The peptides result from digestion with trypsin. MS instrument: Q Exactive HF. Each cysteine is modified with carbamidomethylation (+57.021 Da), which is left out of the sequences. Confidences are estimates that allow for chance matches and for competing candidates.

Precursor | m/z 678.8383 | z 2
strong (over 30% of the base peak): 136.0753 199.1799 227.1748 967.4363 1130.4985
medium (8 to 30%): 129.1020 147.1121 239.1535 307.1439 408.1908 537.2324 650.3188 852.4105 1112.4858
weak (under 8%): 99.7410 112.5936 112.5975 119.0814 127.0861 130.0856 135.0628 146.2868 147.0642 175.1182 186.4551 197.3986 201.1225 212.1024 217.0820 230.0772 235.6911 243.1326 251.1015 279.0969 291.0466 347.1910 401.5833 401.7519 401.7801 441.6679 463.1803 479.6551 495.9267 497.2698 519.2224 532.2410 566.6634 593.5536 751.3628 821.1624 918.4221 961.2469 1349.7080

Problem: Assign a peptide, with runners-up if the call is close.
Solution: LIYDTTLETCK
Conf.: very high

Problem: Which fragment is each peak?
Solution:
a2 199.1799
y9 1130.4985
y8 967.4363
Y immonium 136.0753
b2 227.1748
y4 537.2324
y7 852.4105
y3 408.1908
y5 650.3188
y2 307.1439
y1 147.1121
y1-H2O 129.1020
y9-H2O 1112.4858
y6 751.3628
y4-H2O 519.2224
internal YD 279.0969
y1-NH3 130.0856
internal DT 217.0820
internal LE 243.1326
internal YD-CO 251.1015

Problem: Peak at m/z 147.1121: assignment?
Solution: Ion y1 is the peak at m/z 147.1121: the last residue (K), charge 1+.

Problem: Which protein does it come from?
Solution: Titin (A0A5K4F423), residues 2148 to 2158.

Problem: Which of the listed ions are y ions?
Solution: y1, y2, y3, y4, y5, y6, y7, y8 and y9.

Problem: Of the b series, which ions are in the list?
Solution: b2.